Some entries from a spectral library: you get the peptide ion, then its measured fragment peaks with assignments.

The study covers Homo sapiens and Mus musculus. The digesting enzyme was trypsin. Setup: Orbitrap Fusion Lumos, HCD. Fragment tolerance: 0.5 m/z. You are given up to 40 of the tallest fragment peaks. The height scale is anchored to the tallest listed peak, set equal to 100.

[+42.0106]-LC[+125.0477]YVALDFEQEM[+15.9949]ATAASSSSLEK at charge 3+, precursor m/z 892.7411
258.13 42 y2-H2O
348.19 20
356.11 48 a2
357.17 27
366.23 19 b2-H2O
384.16 89 b2
388.13 45
389.20 25
505.17 19
520.08 22
547.23 95 b3
548.21 22 b3 M+1
563.36 26 y5
646.30 72 b4
650.41 26 y6
717.47 60 b5
719.48 22 y14-H2O++ or y7-H2O
737.27 27 y7
738.27 33
808.44 83 y8
809.36 22 y8 M+1
830.45 28 b6
833.60 23
868.44 19
879.50 73 y9
880.46 28 y9 M+1
898.52 20
944.36 20
945.42 30 b7
946.72 27
961.75 19
980.51 100 y10
981.53 33 y10 M+1
1033.60 23
1051.54 52 y11
1052.56 46
1088.39 23
1096.64 23
1199.74 20
1327.63 20 y13
Estimated confidence: high